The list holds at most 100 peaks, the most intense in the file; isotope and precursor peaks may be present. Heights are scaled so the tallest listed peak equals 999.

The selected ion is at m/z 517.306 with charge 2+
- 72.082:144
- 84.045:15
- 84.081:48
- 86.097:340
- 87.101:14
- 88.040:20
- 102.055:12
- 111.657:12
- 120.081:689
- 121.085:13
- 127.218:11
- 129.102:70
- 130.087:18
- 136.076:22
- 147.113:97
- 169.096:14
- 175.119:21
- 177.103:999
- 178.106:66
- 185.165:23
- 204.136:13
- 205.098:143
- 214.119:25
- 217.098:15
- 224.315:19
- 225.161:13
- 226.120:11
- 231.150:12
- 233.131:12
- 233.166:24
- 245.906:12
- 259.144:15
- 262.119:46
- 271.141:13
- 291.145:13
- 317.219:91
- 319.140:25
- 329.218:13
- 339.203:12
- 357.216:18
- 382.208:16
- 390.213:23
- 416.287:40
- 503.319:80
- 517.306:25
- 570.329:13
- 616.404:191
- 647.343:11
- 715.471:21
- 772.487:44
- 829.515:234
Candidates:
#1 GFGGVLSVGIK (99%)
Chemical formula: C48H80N12O13
Calculated mass: 1032.5968 Da
Share of listed intensity explained: 90%
Bond coverage: 8 of 10
Source protein: O-acetylhomoserine aminocarboxypropyltransferase (SMACR_02379, A0A8S8ZSU4)
Protein positions: 338-348
Observed mass: 1032.597 Da
Residues the ladder does not order: G1-F2, G9-I10
Annotation:
147.11	y1
317.22	y3
416.29	y4
503.32	y5
616.40	y6
715.47	y7
772.49	y8
829.52	y9
205.10	b2
262.12	b3
319.14	b4
129.10	y1-18
130.09	y1-17
177.10	a2
291.15	a4
517.31	precursor^2
214.12	internal GGV
357.22	internal GVLS
72.08	immonium V
84.08	immonium K-17
86.10	immonium L/I
120.08	immonium F
87.10	immonium L/I+i
121.09	immonium F+i
178.11	a2+i

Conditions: The biological source of the sample is Sordaria macrospora. Conditions of this sample: material: mycelium, biotin affinity-enriched proteins; medium: Biomalt maize medium. Proteolytic enzyme: trypsin. MS/MS acquired on Q Exactive HF. The software merged each recognised isotope cluster into one peak at charge 1.